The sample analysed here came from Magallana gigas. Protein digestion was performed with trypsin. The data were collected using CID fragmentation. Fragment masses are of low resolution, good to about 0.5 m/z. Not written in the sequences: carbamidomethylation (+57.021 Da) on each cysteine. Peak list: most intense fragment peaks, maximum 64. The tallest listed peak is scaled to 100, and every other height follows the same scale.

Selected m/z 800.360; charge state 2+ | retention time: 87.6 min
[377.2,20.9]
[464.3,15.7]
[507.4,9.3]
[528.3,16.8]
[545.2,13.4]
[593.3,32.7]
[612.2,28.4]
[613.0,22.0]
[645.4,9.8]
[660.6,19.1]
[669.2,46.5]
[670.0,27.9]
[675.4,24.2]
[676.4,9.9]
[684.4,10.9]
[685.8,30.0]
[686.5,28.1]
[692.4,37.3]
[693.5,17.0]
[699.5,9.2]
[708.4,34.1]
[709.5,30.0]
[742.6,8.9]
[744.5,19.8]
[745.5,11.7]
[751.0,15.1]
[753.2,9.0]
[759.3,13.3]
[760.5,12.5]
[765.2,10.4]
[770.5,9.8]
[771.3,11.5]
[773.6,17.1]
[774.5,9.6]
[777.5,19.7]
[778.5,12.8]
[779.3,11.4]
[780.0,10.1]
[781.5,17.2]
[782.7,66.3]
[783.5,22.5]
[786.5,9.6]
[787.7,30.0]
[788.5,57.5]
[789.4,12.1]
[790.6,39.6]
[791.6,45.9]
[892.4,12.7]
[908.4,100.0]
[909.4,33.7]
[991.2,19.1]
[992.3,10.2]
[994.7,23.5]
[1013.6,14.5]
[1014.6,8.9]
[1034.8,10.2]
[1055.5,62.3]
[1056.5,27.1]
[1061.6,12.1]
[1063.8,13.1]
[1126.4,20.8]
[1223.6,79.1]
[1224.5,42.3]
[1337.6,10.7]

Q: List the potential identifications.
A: FDNPAFLSDESTEK (confident)

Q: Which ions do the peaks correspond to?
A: y3 or b3 (377.2), y4 (464.3), b5-17 (528.3), b5 (545.2), y5 (593.3), y12(2+) (669.2), b6-17 (675.4), b6-17 isotope (676.4), b6 (692.4), b6 isotope (693.5), y6 (708.4), precursor-18(2+) (791.6), b8 (892.4), y8 (908.4), y8 isotope (909.4), y9 (1055.5), y9 isotope (1056.5), y11 or b11 (1223.6), y12 (1337.6)